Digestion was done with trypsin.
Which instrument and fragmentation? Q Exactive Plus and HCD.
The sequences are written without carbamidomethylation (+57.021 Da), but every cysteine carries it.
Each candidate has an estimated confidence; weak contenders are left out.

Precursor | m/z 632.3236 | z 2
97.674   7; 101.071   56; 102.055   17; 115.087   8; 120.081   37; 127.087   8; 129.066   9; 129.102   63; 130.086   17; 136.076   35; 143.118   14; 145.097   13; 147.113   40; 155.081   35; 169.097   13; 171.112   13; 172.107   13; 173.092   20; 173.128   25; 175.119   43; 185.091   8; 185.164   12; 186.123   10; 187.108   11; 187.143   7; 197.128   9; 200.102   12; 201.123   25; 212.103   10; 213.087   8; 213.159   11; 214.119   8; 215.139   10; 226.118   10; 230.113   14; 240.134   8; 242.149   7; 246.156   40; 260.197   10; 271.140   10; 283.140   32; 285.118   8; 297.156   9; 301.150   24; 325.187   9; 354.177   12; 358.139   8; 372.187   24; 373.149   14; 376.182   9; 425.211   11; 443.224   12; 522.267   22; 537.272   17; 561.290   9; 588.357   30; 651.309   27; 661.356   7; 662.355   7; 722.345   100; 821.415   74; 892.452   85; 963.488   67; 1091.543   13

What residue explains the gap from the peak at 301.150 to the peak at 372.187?
Gap of 71.037 observed, consistent with residue mass 71.037 for alanine (A).

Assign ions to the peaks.
175.119 (y1), 246.156 (y2), 522.267 (y4), 651.309 (y5), 722.345 (y6), 821.415 (y7), 892.452 (y8), 963.488 (y9), 1091.543 (y10), 173.092 (b2), 301.150 (b3), 372.187 (b4), 443.224 (b5), 537.272 (y10-H2O++), 155.081 (b2-H2O), 283.140 (b3-H2O), 354.177 (b4-H2O), 425.211 (b5-H2O), 145.097 (a2), 143.118 (int. AV-CO), 171.112 (int. AV), 172.107 (int. QA-CO), 200.102 (int. QA), 212.103 (int. TQ-H2O), 230.113 (int. TQ), 242.149 (int. AAV), 271.140 (int. QAA), 101.071 (immonium Q), 102.055 (immonium E), 120.081 (immonium F)

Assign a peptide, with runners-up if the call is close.
ATQAAVAEFEAR
Confidence: high

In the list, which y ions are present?
y1, y2, y4, y5, y6, y7, y8, y9 and y10.

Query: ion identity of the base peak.
That's y6 at m/z 722.345, in other words the last 6 residues (AEFEAR), charge 1+.

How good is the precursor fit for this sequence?
The error is +5.6 ppm, given a calculated m/z of 632.3200.

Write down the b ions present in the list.
b2, b3, b4 and b5.